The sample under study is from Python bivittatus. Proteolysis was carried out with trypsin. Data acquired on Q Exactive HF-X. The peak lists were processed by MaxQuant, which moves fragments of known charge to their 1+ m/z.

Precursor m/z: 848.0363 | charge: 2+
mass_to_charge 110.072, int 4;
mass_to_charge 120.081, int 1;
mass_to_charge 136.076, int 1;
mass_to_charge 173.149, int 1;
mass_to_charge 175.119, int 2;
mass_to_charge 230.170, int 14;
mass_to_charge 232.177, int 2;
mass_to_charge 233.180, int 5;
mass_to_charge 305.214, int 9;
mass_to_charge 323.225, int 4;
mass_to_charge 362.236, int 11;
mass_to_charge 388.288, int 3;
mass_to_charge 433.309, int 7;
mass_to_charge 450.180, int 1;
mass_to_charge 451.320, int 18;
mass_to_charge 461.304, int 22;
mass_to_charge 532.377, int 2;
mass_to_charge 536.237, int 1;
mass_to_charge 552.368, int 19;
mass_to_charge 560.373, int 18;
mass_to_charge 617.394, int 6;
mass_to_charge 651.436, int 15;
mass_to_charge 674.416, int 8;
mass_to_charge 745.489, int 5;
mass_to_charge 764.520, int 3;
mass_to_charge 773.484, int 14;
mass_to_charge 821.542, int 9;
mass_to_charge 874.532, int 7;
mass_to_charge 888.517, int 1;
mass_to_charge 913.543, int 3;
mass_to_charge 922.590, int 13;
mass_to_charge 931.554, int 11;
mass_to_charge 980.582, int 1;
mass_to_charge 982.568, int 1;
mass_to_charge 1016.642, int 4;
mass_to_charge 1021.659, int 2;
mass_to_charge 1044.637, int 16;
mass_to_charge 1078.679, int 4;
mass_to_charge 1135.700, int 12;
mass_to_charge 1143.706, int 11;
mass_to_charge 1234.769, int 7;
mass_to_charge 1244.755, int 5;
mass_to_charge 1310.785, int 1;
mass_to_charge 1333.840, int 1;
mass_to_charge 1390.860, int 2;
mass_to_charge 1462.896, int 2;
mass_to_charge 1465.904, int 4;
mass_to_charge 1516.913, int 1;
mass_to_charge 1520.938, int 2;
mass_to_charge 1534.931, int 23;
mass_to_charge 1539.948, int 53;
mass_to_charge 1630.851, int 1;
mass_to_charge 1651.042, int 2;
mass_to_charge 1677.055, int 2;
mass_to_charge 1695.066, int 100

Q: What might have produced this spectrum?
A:
#1 (tmtpro)-GVVGGVTGIVTK(tmtpro): almost certain

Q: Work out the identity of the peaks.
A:
y(1)	451.320
y(2)	552.368
y(3)	651.436
y(4)	764.520
y(5)	821.542
y(6)	922.590
y(7)	1021.659
y(8)	1078.679
y(9)	1135.700
y(10)	1234.769
y(11)	1333.840
b(1)	362.236
b(2)	461.304
b(3)	560.373
b(4)	617.394
b(5)	674.416
b(6)	773.484
b(7)	874.532
b(8)	931.554
b(9)	1044.637
b(10)	1143.706
b(11)	1244.755
b(8)-H2O	913.543
a(2)	433.309
a(3)	532.377
a(6)	745.489
a(9)	1016.642
parent	1695.066
tag ion	305.214

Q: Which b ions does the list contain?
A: b1, b2, b3, b4, b5, b6, b7, b8, b9, b10 and b11.

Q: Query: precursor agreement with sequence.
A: m/z calculated: 848.0367. Resulting error: -0.4 ppm.

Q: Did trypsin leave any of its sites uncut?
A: No missed cleavages.